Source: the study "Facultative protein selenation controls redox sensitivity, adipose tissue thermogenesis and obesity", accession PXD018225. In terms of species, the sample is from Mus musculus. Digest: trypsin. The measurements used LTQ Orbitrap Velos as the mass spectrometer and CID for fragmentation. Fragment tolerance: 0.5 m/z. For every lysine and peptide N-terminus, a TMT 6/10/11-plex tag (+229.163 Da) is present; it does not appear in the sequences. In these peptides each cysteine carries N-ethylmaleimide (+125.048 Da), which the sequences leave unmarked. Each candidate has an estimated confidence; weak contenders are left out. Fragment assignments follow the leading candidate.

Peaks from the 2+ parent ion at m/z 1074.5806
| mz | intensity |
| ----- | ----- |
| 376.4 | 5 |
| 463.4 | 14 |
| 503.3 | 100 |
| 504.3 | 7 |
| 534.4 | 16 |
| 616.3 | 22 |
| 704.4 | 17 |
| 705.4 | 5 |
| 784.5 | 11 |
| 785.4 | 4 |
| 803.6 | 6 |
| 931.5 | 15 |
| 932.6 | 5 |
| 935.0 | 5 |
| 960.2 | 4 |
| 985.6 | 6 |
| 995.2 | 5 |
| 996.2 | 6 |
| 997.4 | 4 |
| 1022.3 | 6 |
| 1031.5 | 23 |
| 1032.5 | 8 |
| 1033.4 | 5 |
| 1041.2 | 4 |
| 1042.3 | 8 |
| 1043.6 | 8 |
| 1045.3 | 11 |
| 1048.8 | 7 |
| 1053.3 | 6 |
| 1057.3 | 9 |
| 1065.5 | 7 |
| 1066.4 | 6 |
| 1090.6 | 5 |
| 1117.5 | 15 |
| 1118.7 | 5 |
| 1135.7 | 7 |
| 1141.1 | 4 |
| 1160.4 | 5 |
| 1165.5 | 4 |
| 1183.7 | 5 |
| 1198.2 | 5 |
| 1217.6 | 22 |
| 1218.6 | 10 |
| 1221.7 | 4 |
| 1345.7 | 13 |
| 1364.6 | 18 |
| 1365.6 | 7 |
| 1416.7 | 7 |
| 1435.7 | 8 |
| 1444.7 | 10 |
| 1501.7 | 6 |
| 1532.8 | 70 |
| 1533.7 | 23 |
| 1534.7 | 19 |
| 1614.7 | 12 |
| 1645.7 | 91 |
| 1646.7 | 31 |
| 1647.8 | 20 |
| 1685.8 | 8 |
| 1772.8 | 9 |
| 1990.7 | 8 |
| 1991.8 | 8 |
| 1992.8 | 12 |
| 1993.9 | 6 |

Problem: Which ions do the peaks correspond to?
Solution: 376.4 is y1 +K, 463.4 is y2 +S, 534.4 is y3 +A, 704.4 is y5 +GI, 803.6 is y6 +V, 1031.5 is y7 +C, 1217.6 is y9 +GE, 1364.6 is y10 +F, 1435.7 is y11 +A, 1532.8 is y12 +P, 1645.7 is y13 +L, 503.3 is b3 +TGD, 616.3 is b4 +L, 784.5 is b6 +PA, 931.5 is b7 +F, 1117.5 is b9 +GE, 1345.7 is b10 +C, 1444.7 is b11 +V, 1501.7 is b12 +G, 1614.7 is b13 +I, 1685.8 is b14 +A, 1772.8 is b15 +S, 1416.7 is a11, 1065.5 is p-H2O++, 504.3 is b3 13C, 705.4 is y5 13C, 932.6 is b7 13C, 1032.5 is y7 13C, 1218.6 is y9 13C, 1365.6 is y10 13C, 1533.7 is y12 13C, 1646.7 is y13 13C

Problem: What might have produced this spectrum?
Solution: TGDLPAFGECVGIASK (confidence 0.99)

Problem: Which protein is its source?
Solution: Talin-2 (Tln2, Q71LX4), residues 1419 to 1434.